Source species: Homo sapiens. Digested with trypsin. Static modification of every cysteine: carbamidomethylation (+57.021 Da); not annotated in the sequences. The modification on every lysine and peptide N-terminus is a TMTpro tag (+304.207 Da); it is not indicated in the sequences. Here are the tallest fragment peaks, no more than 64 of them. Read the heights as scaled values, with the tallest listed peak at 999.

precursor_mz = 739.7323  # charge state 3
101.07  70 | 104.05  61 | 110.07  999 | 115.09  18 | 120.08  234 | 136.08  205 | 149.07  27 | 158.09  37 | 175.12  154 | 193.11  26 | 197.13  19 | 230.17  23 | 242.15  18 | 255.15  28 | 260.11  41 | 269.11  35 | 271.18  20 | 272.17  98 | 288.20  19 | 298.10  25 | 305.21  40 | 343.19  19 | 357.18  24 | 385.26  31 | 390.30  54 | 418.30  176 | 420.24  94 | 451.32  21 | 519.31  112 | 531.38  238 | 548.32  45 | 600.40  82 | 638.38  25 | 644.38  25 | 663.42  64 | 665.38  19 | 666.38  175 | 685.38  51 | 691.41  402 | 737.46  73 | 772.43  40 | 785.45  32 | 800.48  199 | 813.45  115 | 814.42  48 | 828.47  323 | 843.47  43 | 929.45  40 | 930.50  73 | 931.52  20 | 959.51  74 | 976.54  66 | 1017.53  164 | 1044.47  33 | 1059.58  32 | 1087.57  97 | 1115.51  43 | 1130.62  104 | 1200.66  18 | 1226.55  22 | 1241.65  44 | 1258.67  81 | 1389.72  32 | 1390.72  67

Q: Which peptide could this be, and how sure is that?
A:
1) ILCHMQLSSAQVEQLR [confident, 99%]

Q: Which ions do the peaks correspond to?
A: 175.12 y1 | 288.20 y2 | 644.38 y5 | 772.43 y6 | 843.47 y7 | 930.50 y8 | 1017.53 y9 | 1130.62 y10 | 1258.67 y11 | 1389.72 y12 | 418.30 b1 | 531.38 b2 | 691.41 b3 | 828.47 b4 | 959.51 b5 | 1087.57 b6 | 1200.66 b7 | 158.09 y1-NH3 | 271.18 y2-NH3 | 1241.65 y11-NH3 | 390.30 a1 | 663.42 a3 | 800.48 a4 | 931.52 a5 | 1059.58 a6 | 242.15 internal QL | 260.11 internal MQ | 269.11 internal HM | 298.10 internal CH | 357.18 internal QVE | 101.07 imm. Q | 104.05 imm. M | 110.07 imm. H | 305.21 tag ion

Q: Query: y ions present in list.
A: y1, y2, y5, y6, y7, y8, y9, y10, y11 and y12.